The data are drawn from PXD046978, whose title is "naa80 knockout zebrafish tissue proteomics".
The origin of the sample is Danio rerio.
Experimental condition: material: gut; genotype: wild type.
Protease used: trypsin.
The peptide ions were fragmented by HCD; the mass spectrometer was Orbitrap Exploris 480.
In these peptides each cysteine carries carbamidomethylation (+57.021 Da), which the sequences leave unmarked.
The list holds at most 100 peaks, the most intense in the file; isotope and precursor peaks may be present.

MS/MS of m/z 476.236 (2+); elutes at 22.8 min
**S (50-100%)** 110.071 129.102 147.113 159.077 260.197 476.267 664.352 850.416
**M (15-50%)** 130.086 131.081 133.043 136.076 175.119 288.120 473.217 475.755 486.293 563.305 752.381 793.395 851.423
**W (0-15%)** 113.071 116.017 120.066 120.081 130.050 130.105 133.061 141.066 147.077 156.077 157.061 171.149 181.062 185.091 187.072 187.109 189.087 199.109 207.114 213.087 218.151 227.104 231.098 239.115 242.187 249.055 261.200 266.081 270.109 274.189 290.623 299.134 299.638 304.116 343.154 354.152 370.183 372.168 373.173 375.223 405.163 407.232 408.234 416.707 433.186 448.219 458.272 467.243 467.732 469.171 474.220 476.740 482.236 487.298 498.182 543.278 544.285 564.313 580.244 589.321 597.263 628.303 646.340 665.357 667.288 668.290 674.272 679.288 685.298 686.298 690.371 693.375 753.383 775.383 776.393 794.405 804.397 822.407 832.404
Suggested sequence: TGETSTDLK
Probability correct: 0.99
Other contenders: none
Modifications: none; Chemical formula: C38H66N10O18; Intensity explained: 52%; Backbone bonds with an ion: 7 of 8; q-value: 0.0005; Protein: Activating signal cointegrator 1 complex subunit 3 (snrnp200, B0S754); Position in protein: 1405-1413; Species: Danio rerio; Precursor neutral mass: 950.457 Da; Peptide ends: one end was not made by the enzyme
Annotated peaks: 147.113 = y1; 260.197 = y2; 375.223 = y3; 563.305 = y5; 664.352 = y6; 793.395 = y7; 850.416 = y8; 159.077 = b2; 288.120 = b3; 129.102 = y1-H2O; 130.086 = y1-NH3; 242.187 = y2-H2O; 646.340 = y6-H2O; 775.383 = y7-H2O; 832.404 = y8-H2O; 416.707 = y8-H2O²⁺; 141.066 = b2-H2O; 270.109 = b3-H2O; 131.081 = a2; 187.072 = int. GE; 189.087 = int. TS; 213.087 = int. ET-H2O; 231.098 = int. ET; 304.116 = int. STD; 405.163 = int. TSTD; 130.105 = y1-H2O iso1; 261.200 = y2 iso1; 564.313 = y5 iso1; 665.357 = y6 iso1; 776.393 = y7-H2O iso1; 794.405 = y7 iso1; 851.423 = y8 iso1